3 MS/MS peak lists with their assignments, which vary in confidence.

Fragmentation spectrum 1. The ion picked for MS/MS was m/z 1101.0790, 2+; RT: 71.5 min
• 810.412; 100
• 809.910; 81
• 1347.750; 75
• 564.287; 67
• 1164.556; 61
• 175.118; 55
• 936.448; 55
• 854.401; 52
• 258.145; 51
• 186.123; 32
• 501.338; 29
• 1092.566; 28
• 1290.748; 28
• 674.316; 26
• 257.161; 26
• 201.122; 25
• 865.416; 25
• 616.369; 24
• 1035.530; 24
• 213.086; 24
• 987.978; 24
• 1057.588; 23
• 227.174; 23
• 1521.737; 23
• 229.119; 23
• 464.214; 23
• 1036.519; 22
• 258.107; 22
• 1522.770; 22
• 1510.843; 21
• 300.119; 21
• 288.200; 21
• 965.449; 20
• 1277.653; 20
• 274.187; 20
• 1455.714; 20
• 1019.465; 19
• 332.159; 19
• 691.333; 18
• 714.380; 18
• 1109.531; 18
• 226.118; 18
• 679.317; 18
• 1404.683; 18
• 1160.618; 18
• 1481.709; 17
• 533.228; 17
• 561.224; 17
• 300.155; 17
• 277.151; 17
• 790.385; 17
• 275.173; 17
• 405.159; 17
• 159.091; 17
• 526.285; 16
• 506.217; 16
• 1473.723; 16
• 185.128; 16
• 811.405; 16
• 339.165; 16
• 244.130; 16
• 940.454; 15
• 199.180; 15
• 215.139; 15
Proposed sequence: (cam)-KYDNLYGPTYTVLDLLQK
ID confidence: possible, 50%
Competing matches: K(cam)YDNLYGPTYTVLDLLQK - unlikely, 30%; KYD(cam)NLYGPTYTVLDLLQK - unlikely, 5%
Observed mass: 2200.143 Da
Annotation, assuming the first: 186.123 (b1) | 257.161 (y2-H2O) | 258.145 (y2-NH3) | 275.173 (y2) | 332.159 (b2-NH3) | 464.214 (b3) | 501.338 (y4) | 561.224 (b4-NH3) | 616.369 (y5) | 674.316 (b5-NH3) | 691.333 (b5) | 854.401 (b6) | 1092.566 (parent-NH3++) | 1109.531 (b9) | 1290.748 (y11) | 1347.750 (y12) | 1510.843 (y13)

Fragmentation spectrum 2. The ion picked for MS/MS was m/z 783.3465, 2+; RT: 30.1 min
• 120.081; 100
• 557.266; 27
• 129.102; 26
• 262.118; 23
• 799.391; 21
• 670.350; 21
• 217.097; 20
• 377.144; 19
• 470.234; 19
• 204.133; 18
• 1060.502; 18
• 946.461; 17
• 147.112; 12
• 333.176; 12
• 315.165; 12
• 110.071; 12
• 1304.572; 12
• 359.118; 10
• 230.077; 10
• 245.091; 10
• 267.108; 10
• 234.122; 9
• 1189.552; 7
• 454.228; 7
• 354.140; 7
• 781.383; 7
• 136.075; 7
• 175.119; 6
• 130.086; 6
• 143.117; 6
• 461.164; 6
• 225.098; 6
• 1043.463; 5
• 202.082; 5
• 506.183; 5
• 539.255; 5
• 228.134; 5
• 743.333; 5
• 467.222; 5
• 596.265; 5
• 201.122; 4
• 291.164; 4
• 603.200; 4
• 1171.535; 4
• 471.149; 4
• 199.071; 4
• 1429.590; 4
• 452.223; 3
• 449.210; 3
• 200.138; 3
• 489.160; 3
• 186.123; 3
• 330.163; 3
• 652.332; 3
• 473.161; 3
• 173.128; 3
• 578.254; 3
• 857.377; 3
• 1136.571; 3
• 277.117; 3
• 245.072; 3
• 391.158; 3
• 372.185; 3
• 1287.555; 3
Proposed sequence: FNDENFELSHEGK
ID confidence: likely, 75%
Observed mass: 1564.678 Da
Annotation: 110.071 (H immonium) | 120.081 (F immonium) | 129.102 (y1-H2O) | 130.086 (y1-NH3) | 147.112 (y1) | 173.128 (int(LS-CO)) | 186.123 (y2-H2O) | 201.122 (int(LS)) | 202.082 (int(ND-CO)) | 204.133 (y2) | 225.098 (int(SH)) | 230.077 (int(ND)) | 234.122 (a2) | 245.091 (b2-NH3) | 262.118 (b2) | 267.108 (int(HE)) | 277.117 (int(FE)) | 315.165 (y3-H2O) | 330.163 (int(ELS)) | 333.176 (y3) | 354.140 (int(SHE)) | 359.118 (int(NDE)) | 377.144 (b3) | 391.158 (int(ENF)) | 452.223 (y4-H2O) | 467.222 (int(ELSH)) | 470.234 (y4) | 473.161 (int(NDEN)) | 489.160 (b4-NH3) | 506.183 (b4) | 539.255 (y5-H2O) | 557.266 (y5) | 603.200 (b5-NH3) | 670.350 (y6) | 781.383 (y7-H2O) | 799.391 (y7) | 946.461 (y8) | 1060.502 (y9) | 1171.535 (y10-H2O) | 1189.552 (y10) | 1287.555 (y11-NH3) | 1304.572 (y11)

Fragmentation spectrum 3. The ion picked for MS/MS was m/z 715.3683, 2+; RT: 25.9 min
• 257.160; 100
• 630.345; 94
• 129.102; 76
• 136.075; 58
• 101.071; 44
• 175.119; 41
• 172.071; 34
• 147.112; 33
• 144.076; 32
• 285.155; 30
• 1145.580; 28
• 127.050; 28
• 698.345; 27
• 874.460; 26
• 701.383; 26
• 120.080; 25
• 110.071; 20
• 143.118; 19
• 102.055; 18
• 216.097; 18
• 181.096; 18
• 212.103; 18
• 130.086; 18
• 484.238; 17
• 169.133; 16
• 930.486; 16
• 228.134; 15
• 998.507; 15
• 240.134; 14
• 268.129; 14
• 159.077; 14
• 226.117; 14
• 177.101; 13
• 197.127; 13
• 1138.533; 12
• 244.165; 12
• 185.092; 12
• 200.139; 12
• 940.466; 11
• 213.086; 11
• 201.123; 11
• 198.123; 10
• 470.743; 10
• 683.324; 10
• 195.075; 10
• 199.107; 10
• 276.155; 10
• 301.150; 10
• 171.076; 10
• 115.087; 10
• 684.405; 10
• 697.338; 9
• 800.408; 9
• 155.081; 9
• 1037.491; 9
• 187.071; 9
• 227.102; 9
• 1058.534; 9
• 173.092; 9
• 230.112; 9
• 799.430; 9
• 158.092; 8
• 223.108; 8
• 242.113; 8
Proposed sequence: (cam)-NLSQTQAPGSLEK
ID confidence: likely, 80%
Observed mass: 1428.722 Da
Annotation: 101.071 (Q immonium) | 102.055 (E immonium) | 129.102 (y1-H2O) | 130.086 (y1-NH3) | 144.076 (a1) | 147.112 (y1) | 172.071 (b1) | 226.117 (int(APG)) | 242.113 (int(PGS)) | 257.160 (a2) | 268.129 (b2-NH3) | 276.155 (y2) | 285.155 (b2) | 301.150 (int(TQA)) | 484.238 (int(PGSLE)) | 630.345 (y6) | 701.383 (y7) | 930.486 (y9) | 1145.580 (y11)

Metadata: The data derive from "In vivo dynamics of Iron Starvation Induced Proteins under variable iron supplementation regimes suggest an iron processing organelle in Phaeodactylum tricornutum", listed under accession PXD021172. Biological source: Phaeodactylum tricornutum. Conditions of this sample: material: cells. Cleavage enzyme: trypsin. Which instrument? Q Exactive Plus.